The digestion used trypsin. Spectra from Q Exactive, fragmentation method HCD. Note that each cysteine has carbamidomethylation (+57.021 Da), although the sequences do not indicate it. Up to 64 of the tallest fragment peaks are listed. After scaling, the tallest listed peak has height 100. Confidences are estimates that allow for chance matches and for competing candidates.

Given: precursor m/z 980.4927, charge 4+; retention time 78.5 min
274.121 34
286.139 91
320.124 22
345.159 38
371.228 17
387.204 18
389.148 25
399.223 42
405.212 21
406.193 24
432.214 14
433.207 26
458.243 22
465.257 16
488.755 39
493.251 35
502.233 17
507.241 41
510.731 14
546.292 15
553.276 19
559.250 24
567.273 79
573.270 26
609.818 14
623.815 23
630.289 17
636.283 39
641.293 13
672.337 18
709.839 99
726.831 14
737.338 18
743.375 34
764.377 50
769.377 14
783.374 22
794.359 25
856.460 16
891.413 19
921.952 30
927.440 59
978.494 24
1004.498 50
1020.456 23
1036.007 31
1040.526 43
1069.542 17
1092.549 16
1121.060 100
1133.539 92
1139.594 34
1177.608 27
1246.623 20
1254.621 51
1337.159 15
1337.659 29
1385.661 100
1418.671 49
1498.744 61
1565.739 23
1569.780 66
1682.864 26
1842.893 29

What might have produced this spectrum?
LGANHPM[Oxidation]GPLELGDFIGLDICLAIMDVLYKETGDSK
Estimated confidence: 99%
Runners-up: -

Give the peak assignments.
274.121 -> int. IC; 286.139 -> int. LGD; 320.124 -> int. GDF; 345.159 -> int. CLA; 387.204 -> int. ICL; 389.148 -> int. DIC; 399.223 -> int. IGLD; 406.193 -> y4; 433.207 -> int. LGDF; 458.243 -> int. ICLA; 465.257 -> a5; 493.251 -> b5; 502.233 -> int. LDIC; 507.241 -> y5; 567.273 -> b11^2+; 623.815 -> b12^2+; 636.283 -> y6; 641.293 -> int. PM[Oxidation]GPLE; 709.839 -> b14^2+; 737.338 -> b7; 764.377 -> y7; 783.374 -> b15^2+; 794.359 -> b8; 891.413 -> b9; 921.952 -> y16^2+; 927.440 -> y8; 978.494 -> y17^2+; 1004.498 -> b10; 1036.007 -> y18^2+; 1040.526 -> y9; 1069.542 -> b11-CH4SO; 1092.549 -> y19^2+; 1121.060 -> y20^2+; 1133.539 -> b11; 1139.594 -> y10; 1177.608 -> y21^2+; 1246.623 -> b12; 1254.621 -> y11; 1337.159 -> y24^2+; 1337.659 -> y24^2+ isotope; 1385.661 -> y12; 1418.671 -> b14; 1498.744 -> y13; 1565.739 -> b15; 1569.780 -> y14; 1682.864 -> y15; 1842.893 -> y16

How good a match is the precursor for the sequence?
The m/z should be 980.4886 in theory, so the error is +4.2 ppm.

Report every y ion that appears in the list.
y4, y5, y6, y7, y8, y9, y10, y11, y12, y13, y14, y15, y16, y17, y18, y19, y20, y21 and y24.

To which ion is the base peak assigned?
m/z 1121.060 is due to y20^2+, that is, the last 20 residues (GLDICLAIMDVLYKETGDSK), charge 2+.

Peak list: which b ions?
b5, b7, b8, b9, b10, b11, b12, b14 and b15.